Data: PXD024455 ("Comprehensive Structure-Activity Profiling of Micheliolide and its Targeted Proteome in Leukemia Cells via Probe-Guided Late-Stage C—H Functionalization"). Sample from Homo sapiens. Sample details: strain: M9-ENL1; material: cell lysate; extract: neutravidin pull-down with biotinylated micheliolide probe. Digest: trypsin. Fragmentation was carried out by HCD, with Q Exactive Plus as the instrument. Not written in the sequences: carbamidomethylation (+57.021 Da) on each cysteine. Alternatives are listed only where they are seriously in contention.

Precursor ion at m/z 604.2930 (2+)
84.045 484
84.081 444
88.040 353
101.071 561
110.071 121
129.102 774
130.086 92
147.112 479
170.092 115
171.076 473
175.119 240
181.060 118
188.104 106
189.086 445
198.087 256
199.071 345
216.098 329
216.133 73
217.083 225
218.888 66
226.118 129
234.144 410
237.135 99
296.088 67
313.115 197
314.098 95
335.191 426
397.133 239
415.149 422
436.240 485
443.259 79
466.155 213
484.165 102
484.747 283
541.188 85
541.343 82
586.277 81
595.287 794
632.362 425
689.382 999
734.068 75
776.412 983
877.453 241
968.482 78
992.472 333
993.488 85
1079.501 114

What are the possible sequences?
QSDTSGPVTTSK
Estimated probability: 99%
Close rivals: none

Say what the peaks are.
{"689.38": "y(7)", "776.41": "y(8)", "595.29": "p-18^2", "129.10": "y(1)-18", "101.07": "a(1)", "436.24": "y(4)", "84.05": "Q-17 immonium", "147.11": "y(1)", "171.08": "int. TS-18", "189.09": "int. TS", "84.08": "K-17 immonium", "335.19": "y(3)", "632.36": "y(6)", "415.15": "b(4)-17", "234.14": "y(2)", "88.04": "D immonium", "199.07": "b(2)-17", "216.10": "b(2)", "198.09": "b(2)-18", "877.45": "y(9)", "217.08": "int. DT", "313.12": "b(3)-18", "188.10": "a(2)", "314.10": "b(3)-17", "130.09": "y(1)-17", "216.13": "y(2)-18"}

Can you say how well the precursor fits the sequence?
Theoretical m/z = 604.2937, thus error = -1.1 ppm.

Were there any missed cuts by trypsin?
No missed sites.

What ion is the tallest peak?
The m/z 689.382 peak is y(7), meaning the last 7 residues (GPVTTSK), charge 1+.

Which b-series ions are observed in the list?
b2.